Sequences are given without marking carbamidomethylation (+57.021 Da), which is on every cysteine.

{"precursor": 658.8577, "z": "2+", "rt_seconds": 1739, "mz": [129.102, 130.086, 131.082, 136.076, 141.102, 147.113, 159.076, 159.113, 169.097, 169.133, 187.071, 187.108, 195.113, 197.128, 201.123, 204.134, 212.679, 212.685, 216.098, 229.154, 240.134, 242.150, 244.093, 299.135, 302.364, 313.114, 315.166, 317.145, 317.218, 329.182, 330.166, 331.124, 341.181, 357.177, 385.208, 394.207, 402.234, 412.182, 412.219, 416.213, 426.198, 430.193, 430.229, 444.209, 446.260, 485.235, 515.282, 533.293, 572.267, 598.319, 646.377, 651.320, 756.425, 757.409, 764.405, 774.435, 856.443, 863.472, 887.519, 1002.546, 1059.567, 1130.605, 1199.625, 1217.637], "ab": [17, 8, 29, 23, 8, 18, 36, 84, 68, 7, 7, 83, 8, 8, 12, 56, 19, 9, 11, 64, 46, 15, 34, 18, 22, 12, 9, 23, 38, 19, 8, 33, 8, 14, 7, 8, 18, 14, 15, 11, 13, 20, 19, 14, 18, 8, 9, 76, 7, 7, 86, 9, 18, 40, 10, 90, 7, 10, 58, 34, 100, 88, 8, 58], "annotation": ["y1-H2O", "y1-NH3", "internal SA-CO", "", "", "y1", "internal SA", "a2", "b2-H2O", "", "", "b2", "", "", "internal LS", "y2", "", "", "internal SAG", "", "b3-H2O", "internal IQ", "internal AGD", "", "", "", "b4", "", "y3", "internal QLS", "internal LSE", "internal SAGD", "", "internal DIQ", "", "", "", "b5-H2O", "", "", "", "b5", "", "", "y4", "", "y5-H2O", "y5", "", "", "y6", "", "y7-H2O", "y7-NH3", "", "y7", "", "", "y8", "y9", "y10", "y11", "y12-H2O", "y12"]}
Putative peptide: VSAGDIQLSELGK
Match confidence: firm
Precursor error: +1.9 ppm; Backbone bonds with an ion: 12 of 12; Measured neutral mass: 1315.701 Da; Residues whose order the peaks leave open: none

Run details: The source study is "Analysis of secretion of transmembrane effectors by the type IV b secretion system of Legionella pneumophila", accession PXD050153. Organism of origin: Legionella pneumophila. The study asks how transmembrane-domain effectors of Legionella pneumophila are secreted by the type IVb (Dot/Icm) secretion system. Bacterial crude membranes were separated on a sucrose density gradient into 12 fractions, and fractions were analysed by in-gel digestion and LC-MS/MS to profile effector localisation. Some inner membrane samples were urea-extracted before analysis. Protease for the digest: trypsin. Spectra were acquired by HCD fragmentation; the instrument was Q Exactive.